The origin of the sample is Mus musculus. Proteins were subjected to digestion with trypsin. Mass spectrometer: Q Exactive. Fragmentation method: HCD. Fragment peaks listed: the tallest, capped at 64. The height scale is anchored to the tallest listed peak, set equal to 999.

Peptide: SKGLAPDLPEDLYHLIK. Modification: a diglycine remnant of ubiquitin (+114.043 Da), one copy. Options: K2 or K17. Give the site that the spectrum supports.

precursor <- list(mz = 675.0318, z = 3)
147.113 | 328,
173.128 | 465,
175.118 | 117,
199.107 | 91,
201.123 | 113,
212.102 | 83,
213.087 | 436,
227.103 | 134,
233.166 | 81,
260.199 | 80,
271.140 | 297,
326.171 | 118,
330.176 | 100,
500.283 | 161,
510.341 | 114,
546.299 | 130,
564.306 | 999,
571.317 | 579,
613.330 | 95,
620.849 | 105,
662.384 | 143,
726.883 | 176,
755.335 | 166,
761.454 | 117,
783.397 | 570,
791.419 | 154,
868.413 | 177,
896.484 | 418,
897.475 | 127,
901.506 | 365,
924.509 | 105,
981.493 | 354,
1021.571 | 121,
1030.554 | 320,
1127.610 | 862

K2, not K17, is consistent with y9++ at 564.306, b5 at 571.317 and y9 at 1127.610. It is on K2, making the peptide SK(gg)GLAPDLPEDLYHLIK.

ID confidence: confident, 99%
Fragment annotation:
147.113,y1
260.199,y2
510.341,y4
901.506,y7
1030.554,y8
1127.610,y9
564.306,y9++
620.849,y10++
726.883,y12++
546.299,y14+++
330.176,b2
500.283,b4
571.317,b5
783.397,b7
896.484,b8
326.171,b6-NH3++
199.107,internal PE-CO
213.087,internal PD
227.103,internal PE
755.335,internal PEDLYH